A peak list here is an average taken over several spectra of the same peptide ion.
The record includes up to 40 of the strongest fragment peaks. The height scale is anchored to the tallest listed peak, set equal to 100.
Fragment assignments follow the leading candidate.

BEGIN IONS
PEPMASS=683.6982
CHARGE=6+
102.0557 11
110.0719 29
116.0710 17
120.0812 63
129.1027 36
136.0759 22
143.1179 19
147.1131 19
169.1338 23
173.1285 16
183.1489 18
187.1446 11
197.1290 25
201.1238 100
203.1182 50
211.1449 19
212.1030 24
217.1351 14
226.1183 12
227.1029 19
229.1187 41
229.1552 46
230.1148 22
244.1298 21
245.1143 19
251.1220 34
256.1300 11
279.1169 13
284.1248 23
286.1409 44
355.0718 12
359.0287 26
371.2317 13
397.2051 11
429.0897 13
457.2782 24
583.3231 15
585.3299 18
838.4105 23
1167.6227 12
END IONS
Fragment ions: 110.0719 immonium H, 120.0812 immonium F, 129.1027 y1-H2O, 136.0759 immonium Y, 147.1131 y1, 212.1030 internal-TGA-H2O, 229.1552 y2-NH3, 230.1148 internal-TGA, 251.1220 a2, 279.1169 b2, 457.2782 y4, 583.3231 b11-H2O++
Suggested sequence: FMAQILTHIAGDKPVTILTATSGDTGAAVAHAFYGLPNVK [uncertain, 60%]

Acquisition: The origin of the sample is Escherichia coli. Acquired with HCD fragmentation.